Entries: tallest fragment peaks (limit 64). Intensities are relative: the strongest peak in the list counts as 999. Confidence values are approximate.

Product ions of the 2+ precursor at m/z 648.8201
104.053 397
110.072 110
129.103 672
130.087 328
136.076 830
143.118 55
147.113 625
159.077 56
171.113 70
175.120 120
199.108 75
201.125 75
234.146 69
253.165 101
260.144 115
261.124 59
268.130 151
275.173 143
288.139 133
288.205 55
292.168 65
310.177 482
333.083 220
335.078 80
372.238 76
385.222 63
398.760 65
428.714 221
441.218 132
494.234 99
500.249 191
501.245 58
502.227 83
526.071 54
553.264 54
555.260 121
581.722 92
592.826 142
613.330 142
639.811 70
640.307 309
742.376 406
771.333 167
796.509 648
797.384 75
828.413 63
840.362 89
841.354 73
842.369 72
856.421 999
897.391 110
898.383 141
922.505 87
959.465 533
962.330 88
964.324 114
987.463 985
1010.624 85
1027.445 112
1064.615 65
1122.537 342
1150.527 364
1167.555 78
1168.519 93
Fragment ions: 104.053 is imm(M) | 129.103 is y1-H2O | 130.087 is y1-NH3 | 136.076 is imm(Y) | 147.113 is y1 | 253.165 is b2-NH3 | 292.168 is y2-H2O | 310.177 is y2 | 385.222 is b3 | 428.714 is b7++ | 441.218 is y3 | 494.234 is b8++ | 500.249 is b4 | 555.260 is y4 | 613.330 is b5 | 639.811 is precursor-H2O++ | 640.307 is precursor-NH3++ | 742.376 is b6 | 797.384 is y6 | 856.421 is b7 | 959.465 is a8 | 987.463 is b8 | 1027.445 is y8 | 1122.537 is a9 | 1150.527 is b9
Peptide call: LRDDIENMYK - 99%
Formula: C55H89N15O19S; Calculated monoisotopic mass: 1295.6180 Da; Intensity explained: 67%; Protein: HTH cro/C1-type domain-containing protein (C3Y92_13965, A0A4P6HM34); Protein positions: 122-131; Measured neutral mass: 1295.626 Da

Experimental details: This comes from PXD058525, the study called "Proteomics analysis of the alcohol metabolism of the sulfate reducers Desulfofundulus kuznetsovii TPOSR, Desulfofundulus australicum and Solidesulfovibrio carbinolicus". Recorded for this sample: material: cells; genotype: wild type; treatment: electron donor: methanol; dose: 20 mM; medium: sulfate basal medium with cobalt and vitamin B12; time: mid-exponential phase. The digesting enzyme was trypsin. Instrument and fragmentation method: Orbitrap Exploris 480, HCD.